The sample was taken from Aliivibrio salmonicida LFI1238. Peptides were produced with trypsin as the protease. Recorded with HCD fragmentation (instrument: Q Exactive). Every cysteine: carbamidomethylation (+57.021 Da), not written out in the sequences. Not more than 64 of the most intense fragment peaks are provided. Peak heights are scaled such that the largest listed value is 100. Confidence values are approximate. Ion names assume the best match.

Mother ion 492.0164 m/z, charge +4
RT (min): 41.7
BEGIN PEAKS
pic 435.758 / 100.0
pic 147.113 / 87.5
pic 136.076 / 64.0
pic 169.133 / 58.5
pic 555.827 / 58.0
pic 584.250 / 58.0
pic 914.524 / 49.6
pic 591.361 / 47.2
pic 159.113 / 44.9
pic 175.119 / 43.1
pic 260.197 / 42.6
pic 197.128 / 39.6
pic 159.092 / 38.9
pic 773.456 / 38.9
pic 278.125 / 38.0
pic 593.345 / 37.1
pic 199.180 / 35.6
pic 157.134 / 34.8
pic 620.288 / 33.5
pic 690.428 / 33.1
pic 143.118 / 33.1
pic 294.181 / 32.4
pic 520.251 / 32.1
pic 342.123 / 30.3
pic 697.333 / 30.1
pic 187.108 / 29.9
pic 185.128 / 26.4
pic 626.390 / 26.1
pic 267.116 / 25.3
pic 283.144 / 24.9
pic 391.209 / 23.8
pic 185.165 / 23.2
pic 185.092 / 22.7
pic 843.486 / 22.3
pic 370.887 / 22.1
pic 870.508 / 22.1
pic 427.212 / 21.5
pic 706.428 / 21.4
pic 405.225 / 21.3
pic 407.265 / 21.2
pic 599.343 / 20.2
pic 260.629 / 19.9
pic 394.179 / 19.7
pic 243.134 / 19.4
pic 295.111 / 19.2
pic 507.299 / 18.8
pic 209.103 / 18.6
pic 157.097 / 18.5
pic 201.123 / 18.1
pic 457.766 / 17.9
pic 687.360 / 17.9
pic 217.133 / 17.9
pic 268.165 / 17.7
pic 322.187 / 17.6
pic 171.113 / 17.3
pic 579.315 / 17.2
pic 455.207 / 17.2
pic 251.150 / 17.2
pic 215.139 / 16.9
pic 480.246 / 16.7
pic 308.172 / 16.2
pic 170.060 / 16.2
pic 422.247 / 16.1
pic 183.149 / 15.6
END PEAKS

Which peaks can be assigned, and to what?
147.113 (y1), 159.092 (immonium W), 260.197 (y2), 268.165 (PVA internal), 278.125 (b3-CH4SO), 308.172 (GHI internal), 322.187 (AHI internal), 342.123 (b3), 370.887 (y9^3+), 391.209 (b4-CH4SO), 405.225 (PVAH internal), 407.265 (y3), 422.247 (y6^2+), 427.212 (a4), 455.207 (b4), 457.766 (y7^2+), 507.299 (y8^2+), 520.251 (b5-CH4SO), 555.827 (y9^2+), 584.250 (b5), 593.345 (y4), 599.343 (y10^2+), 697.333 (b6), 706.428 (y5), 843.486 (y6), 914.524 (y7)

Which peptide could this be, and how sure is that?
1. M[Oxidation]GHIELASPVAHIWFLK (prob. 0.99)

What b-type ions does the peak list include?
b3, b4, b5 and b6.

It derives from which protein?
DNA-directed RNA polymerase subunit beta' (rpoC, B6ENR2), residues 102 to 118.

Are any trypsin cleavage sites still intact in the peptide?
No missed cleavages.

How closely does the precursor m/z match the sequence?
The calculated m/z equals 492.0158; accordingly, the error equals +1.2 ppm.